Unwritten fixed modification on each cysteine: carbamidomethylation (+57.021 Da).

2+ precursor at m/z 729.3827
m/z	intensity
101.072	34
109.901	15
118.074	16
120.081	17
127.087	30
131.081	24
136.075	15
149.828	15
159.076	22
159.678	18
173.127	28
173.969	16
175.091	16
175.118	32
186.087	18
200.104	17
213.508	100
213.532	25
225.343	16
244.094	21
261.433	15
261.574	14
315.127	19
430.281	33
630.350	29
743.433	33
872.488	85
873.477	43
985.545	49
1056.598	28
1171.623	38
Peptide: SAQDAIELAEALAR - 0.99
Modifications: none | Formula: C61H104N18O23 | Theoretical neutral mass: 1456.7522 Da | Error: -0.9 ppm | Intensity explained: 48% | Cleavages seen: 9 of 13 | Protein: Putative pre-16S rRNA nuclease (Rv2554c, P9WGV7) | Residues the ladder does not order: S1-A2, A9-E10, A11-A13
Ions assigned:
872.488  y8
985.545  y9
1171.623  y11
101.072  Q immonium
430.281  y4
743.433  y7
175.118  y1
630.350  y6
1056.598  y10
131.081  a2
159.076  b2
315.127  internal AQD

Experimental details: Sampled organism(s): Mycobacterium tuberculosis. Cells grown statically in Middlebrook 7H9 with OADC, bead-beating lysis, SDS/DTT, 1D SDS-PAGE, in-gel trypsin digestion (fractionated or total load), C18 cleanup; nano-LC C18 with Q Exactive HF, data-dependent top-25 HCD. Recorded for this sample: material: cells; medium: Middlebrook 7H9 with OADC; extract: whole-cell lysate, in-gel trypsin digest. Proteolytic enzyme: trypsin.